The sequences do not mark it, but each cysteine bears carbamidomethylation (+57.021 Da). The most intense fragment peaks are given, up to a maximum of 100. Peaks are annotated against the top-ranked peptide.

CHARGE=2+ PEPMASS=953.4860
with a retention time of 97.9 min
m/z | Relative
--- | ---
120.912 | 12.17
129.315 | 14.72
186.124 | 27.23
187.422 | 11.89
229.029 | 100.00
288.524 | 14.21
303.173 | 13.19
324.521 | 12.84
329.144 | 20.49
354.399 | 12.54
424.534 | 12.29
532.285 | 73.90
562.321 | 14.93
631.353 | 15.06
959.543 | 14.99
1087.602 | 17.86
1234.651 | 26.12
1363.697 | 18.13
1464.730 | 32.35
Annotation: 532.285 [y4] | 631.353 [y5] | 1234.651 [y10] | 1363.697 [y11] | 1464.730 [y12] | 329.144 [b3] | 186.124 [a2]
Interpretation: NVDLTEFQTNLVPYPR
ID confidence: very strong, 99%
Chemical formula: C86H132N22O27; Calculated mass: 1904.9632 Da; Mass error: -3.0 ppm; Matched intensity: 46%; Order not shown by the fragments: N1-D3, F7-L11, P13-R16

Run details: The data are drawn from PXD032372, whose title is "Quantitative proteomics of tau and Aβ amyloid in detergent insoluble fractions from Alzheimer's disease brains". Species of origin: Homo sapiens. Sample details: material: frontal cortex; clinical group: Alzheimer's disease. Protease for the digest: trypsin. The mass spectrometer used was Orbitrap Eclipse, with HCD as the fragmentation method.